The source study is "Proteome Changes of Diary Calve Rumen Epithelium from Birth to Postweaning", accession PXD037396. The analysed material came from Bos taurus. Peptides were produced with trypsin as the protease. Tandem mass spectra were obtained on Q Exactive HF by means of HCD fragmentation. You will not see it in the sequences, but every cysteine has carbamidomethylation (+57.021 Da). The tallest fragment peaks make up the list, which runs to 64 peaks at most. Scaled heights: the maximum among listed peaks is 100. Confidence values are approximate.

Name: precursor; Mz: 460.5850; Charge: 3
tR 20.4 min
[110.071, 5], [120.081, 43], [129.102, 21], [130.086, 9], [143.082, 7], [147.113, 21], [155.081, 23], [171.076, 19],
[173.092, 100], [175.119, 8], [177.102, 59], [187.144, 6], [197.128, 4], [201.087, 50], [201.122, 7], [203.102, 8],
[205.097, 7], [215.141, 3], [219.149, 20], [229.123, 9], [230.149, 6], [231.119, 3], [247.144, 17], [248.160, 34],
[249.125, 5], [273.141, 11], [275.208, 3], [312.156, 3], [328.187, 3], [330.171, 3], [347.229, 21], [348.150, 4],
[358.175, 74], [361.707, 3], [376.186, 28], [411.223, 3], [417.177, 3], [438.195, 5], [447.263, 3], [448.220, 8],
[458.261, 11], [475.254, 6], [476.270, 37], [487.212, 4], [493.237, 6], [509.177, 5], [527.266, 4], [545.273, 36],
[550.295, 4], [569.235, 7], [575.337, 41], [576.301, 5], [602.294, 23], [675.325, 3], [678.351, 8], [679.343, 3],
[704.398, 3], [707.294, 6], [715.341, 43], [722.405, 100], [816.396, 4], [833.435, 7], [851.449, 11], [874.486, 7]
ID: TEFKDIEEIKK, probability 90%
Explained intensity: 14% | Cleavages seen: 4 of 10 | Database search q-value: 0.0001 | Neutral mass: 1378.733 Da
Fragment assignments:
147.113: y1
275.208: y2
874.486: y7
575.337: y9 2+
129.102: y1-H2O
130.086: y1-NH3
203.102: a2
120.081: imm(F)